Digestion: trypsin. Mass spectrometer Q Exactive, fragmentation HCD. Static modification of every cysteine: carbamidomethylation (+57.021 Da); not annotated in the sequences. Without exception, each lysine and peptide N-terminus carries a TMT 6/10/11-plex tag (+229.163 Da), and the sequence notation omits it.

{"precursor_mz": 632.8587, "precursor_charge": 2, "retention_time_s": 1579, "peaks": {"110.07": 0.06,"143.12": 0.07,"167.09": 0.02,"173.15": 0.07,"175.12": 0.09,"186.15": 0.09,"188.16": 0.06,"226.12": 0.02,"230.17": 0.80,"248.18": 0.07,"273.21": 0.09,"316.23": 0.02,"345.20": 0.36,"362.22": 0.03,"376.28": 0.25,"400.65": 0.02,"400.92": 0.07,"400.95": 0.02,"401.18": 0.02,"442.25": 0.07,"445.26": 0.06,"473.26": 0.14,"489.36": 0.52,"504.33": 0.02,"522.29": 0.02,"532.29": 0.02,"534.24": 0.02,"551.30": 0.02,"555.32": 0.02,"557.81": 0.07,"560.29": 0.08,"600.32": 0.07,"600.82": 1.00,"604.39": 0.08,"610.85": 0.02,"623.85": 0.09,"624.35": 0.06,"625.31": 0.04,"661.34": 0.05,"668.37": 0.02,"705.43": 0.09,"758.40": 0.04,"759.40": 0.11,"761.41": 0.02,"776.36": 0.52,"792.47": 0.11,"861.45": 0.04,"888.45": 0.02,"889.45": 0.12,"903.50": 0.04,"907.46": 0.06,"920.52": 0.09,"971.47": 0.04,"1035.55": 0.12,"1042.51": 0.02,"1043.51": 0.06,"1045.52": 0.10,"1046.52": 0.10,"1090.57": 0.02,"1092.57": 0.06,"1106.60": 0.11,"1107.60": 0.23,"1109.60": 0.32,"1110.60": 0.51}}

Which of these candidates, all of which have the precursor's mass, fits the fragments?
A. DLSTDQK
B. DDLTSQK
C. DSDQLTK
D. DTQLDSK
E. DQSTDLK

DQSTDLK (E).

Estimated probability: 0.99
Explained peaks:
230.17	tag ion
345.20	b1
376.28	y1
445.26	a2
473.26	b2
489.36	y2
532.29	a3
560.29	b3
604.39	y3
623.85	p-H2O++
624.35	p-NH3++
661.34	b4
705.43	y4
776.36	b5
792.47	y5
861.45	a6
889.45	b6
903.50	y6-NH3
920.52	y6